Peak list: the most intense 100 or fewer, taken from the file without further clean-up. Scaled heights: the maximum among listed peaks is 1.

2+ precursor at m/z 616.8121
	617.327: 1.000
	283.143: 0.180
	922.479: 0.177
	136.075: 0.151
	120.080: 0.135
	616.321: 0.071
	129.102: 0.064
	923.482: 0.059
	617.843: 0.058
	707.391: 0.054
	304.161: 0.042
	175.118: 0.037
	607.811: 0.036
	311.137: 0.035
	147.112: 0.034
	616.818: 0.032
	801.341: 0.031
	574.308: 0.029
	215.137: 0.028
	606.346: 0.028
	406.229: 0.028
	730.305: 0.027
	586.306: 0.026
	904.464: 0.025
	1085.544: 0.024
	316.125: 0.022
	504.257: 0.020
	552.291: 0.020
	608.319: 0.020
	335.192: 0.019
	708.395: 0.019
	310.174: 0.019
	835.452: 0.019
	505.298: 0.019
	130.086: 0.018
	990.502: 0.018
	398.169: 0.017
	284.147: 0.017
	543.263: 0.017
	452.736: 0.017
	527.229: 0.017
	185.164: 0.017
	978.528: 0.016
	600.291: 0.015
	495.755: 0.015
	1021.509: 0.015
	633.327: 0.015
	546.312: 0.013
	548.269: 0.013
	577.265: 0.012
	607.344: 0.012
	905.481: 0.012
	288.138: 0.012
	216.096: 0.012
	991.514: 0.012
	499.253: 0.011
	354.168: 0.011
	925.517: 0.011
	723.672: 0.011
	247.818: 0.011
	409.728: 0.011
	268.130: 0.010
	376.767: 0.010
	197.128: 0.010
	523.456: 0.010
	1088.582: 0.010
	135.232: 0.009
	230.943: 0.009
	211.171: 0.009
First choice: FYSQTTVASTK (0.99)
Mods: none
Calculated monoisotopic mass: 1231.6085 Da
Precursor mass error: +1.0 ppm
Matched intensity: 39%
Cleavages seen: 9 of 10
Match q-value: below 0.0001
Observed mass: 1231.610 Da
Order not fixed by the main ion series: S9-T10
Fragment annotation: 147.112 (y1 +K); 335.192 (y3 +ST); 406.229 (y4 +A); 505.298 (y5 +V); 606.346 (y6 +T); 707.391 (y7 +T); 835.452 (y8 +Q); 922.479 (y9 +S); 1085.544 (y10 +Y); 311.137 (b2 +FY); 398.169 (b3 +S); 129.102 (y1-H2O); 130.086 (y1-NH3); 904.464 (y9-H2O); 452.736 (y9-H2O 2+); 283.143 (a2); 607.811 (prec-H2O 2+); 216.096 (SQ internal); 120.080 (Imm-F); 136.075 (Imm-Y); 284.147 (a2 M+1); 607.344 (y6 M+1); 708.395 (y7 M+1); 923.482 (y9 M+1)

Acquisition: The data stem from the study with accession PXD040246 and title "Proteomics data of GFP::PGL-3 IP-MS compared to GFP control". The material is from Caenorhabditis elegans. Experimental condition: material: embryos; treatment: heat stress (26 °C); extract: GFP-Trap immunoprecipitation. Cleavage enzyme: trypsin. Instrument and fragmentation method: Orbitrap Exploris 480, HCD.